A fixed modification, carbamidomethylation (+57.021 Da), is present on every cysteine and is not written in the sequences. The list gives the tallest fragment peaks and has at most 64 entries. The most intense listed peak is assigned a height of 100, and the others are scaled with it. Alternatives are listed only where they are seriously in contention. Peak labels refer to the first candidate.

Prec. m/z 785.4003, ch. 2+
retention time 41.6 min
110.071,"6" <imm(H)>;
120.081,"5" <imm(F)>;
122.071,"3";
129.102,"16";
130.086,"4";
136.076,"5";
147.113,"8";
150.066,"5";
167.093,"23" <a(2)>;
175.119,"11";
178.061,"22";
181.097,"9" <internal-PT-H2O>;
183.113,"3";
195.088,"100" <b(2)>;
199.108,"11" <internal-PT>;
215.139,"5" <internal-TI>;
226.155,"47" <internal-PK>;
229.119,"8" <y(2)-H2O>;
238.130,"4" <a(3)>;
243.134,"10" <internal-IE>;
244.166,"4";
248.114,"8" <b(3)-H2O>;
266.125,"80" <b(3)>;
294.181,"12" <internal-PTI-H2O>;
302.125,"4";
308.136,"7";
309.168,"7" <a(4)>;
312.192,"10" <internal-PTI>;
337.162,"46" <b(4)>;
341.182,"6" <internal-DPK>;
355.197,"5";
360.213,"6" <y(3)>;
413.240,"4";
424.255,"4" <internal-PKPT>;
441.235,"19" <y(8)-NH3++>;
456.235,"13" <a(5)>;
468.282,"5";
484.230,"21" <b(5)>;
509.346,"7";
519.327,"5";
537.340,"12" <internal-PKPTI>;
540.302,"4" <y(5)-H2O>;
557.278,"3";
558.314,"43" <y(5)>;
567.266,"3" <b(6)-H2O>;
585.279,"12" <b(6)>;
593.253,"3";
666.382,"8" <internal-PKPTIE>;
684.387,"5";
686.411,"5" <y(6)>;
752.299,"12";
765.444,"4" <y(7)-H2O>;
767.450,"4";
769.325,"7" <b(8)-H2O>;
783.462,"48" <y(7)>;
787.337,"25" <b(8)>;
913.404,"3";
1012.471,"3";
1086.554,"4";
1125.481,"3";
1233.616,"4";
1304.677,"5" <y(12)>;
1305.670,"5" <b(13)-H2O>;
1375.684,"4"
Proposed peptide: GHAAFTSDPKPTIEV, 99%
Calculated mass: 1568.7835 Da
Share of listed intensity explained: 79%
Protein's organism: Homo sapiens
Neutral mass: 1568.786 Da
Residues whose order the peaks leave open: G1-H2, S7-D8, P11-T12, I13-V15

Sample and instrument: The sample was prepared from Homo sapiens. Experimental condition: clinical group: histologically normal; time: adult; material: B cells; extract: SDS-PAGE gel protein fractionation; method: gel fractionation, LTQ Orbitrap Elite; fraction: 22. Ion dissociation was performed by HCD.